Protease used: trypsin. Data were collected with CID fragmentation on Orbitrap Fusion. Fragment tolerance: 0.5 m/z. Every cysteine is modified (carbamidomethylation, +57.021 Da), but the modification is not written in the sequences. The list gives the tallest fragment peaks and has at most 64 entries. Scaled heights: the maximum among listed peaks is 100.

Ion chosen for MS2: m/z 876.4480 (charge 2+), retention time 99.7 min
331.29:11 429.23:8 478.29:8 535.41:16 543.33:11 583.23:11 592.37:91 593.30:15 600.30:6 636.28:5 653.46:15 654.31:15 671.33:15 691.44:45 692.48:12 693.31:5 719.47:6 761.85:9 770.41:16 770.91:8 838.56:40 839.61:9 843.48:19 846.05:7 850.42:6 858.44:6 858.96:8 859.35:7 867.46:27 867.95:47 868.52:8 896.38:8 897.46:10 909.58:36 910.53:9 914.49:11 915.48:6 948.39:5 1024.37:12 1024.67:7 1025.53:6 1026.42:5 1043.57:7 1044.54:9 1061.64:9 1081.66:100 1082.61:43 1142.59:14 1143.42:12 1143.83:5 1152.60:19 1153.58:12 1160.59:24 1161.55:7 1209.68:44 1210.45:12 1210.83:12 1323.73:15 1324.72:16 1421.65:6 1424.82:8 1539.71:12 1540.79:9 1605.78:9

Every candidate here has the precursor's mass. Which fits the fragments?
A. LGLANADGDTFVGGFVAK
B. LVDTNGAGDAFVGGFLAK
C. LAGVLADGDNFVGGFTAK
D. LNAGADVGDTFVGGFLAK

Selected: B, LVDTNGAGDAFVGGFLAK.

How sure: confident, 99%
Marked peaks:
331.29  y3 +LAK
478.29  y4 +F
535.41  y5 +G
592.37  y6 +G
691.44  y7 +V
838.56  y8 +F
909.58  y9 +A
1024.67  y10 +D
1081.66  y11 +G
1152.60  y12 +A
1209.68  y13 +G
1323.73  y14 +N
1424.82  y15 +T
1539.71  y16 +D
770.41  y16^2
429.23  b4
543.33  b5 +N
600.30  b6 +G
671.33  b7 +A
843.48  b9 +GD
914.49  b10 +A
1061.64  b11 +F
1160.59  b12 +V
1421.65  b15 +GGF
1605.78  b17 +LA
583.23  b6-NH3
654.31  b7-NH3
896.38  b10-H2O
897.46  b10-NH3
1043.57  b11-H2O
1044.54  b11-NH3
1142.59  b12-H2O
653.46  b7-H2O or y14-H2O^2
867.46  parent-H2O^2
593.30  y6 13C
692.48  y7 13C
839.61  y8 13C
910.53  y9 13C
915.48  b10 13C
1082.61  y11 13C
1143.42  b12-H2O 13C
1153.58  y12 13C
1161.55  b12 13C
1324.72  y14 13C
1540.79  y16 13C